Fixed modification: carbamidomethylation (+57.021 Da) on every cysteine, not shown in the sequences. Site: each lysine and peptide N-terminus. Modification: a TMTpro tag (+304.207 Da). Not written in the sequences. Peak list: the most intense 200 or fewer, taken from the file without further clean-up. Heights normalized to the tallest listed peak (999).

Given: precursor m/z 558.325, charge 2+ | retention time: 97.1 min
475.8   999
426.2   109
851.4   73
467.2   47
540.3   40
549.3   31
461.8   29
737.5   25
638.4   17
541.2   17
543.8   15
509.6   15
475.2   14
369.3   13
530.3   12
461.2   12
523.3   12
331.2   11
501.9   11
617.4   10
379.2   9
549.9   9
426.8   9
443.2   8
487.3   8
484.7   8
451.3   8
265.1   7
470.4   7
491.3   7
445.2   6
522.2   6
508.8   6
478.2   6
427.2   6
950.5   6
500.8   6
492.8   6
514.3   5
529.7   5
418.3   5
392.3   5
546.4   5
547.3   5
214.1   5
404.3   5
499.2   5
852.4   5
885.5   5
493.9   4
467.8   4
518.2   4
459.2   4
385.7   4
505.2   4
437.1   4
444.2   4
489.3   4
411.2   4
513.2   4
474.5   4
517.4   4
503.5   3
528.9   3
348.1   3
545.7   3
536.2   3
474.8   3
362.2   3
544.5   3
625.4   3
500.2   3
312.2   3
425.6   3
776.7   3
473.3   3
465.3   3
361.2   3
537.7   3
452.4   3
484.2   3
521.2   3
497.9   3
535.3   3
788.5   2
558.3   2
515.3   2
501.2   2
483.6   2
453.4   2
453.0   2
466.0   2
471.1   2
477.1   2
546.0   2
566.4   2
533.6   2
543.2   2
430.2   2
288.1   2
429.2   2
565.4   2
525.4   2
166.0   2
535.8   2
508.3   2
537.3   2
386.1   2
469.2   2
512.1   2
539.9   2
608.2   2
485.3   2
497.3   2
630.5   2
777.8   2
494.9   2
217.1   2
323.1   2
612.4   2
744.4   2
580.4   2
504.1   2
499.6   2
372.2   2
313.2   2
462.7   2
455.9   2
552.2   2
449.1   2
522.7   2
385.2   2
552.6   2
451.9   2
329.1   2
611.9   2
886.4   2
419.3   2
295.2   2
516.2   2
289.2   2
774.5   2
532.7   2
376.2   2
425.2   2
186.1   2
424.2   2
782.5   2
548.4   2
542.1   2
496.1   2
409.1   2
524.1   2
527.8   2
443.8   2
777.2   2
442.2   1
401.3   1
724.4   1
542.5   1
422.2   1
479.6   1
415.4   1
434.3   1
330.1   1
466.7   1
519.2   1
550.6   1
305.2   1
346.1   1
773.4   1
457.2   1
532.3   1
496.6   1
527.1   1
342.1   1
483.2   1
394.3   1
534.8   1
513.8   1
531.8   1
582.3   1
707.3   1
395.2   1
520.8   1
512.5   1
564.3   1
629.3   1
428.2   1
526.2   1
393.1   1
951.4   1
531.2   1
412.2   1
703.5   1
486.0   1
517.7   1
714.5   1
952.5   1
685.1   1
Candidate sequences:
1. SVFVNVF (0.80)
2. something else (0.20)
Measured neutral mass: 1114.635 Da
Peak identities:
mz,ion
426.2,b5 2+
851.4,b5
549.3,prec-H2O 2+
737.5,b4
852.4,b5 isotope

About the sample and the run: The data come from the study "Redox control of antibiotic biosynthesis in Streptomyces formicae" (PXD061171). This sample is of Streptomyces formicae origin. Recorded for this sample: material: whole-cell biomass; medium: SFM agar; time: 5 days growth. Protein digestion was performed with trypsin. Acquisition: CID on Orbitrap Eclipse. Fragment tolerance: 0.5 m/z.